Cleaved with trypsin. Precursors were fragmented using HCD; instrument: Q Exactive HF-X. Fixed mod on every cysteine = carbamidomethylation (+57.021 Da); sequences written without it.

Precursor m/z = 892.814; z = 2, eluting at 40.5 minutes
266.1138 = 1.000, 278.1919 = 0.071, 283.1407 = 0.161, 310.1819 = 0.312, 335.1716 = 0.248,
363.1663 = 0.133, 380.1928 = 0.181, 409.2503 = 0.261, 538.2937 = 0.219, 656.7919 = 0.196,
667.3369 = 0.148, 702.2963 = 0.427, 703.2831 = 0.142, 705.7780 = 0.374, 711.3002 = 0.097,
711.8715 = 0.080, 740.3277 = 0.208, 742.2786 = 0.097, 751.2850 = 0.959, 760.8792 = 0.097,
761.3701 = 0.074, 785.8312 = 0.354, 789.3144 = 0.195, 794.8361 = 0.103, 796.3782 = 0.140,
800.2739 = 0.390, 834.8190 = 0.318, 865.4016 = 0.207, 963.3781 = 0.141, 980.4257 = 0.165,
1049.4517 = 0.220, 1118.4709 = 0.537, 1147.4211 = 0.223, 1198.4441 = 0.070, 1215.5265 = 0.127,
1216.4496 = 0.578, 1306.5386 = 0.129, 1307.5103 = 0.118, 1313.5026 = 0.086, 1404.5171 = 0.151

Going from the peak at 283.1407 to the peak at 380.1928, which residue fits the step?
The interval measures 97.0521 and matches proline (P), residue mass 97.0528.

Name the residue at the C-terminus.
That is arginine (R).

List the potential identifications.
QGPPCS(+79.97)DS(+79.97)EEEVER(+6.02)
Estimated probability: 99%
Other contenders: n/a

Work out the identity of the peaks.
310.1819 = y2+; 409.2503 = y3+; 538.2937 = y4+; 667.3369 = y5+; 796.3782 = y6+; 963.3781 = y7+; 800.2739 = y12++; 283.1407 = b3+; 380.1928 = b4+; 865.4016 = y7-H3PO4+; 980.4257 = y8-H3PO4+; 1147.4211 = y9-H3PO4+; 1404.5171 = y11-H3PO4+; 751.2850 = y12-H3PO4++; 266.1138 = b3-NH3+; 363.1663 = b4-NH3+

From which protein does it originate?
Ribosomal RNA-processing protein 8 (RRP8, O43159), residues 99 to 112.

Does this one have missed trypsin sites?
Zero.

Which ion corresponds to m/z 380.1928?
m/z 380.1928: b4+, the first 4 residues (QGPP), charge 1+.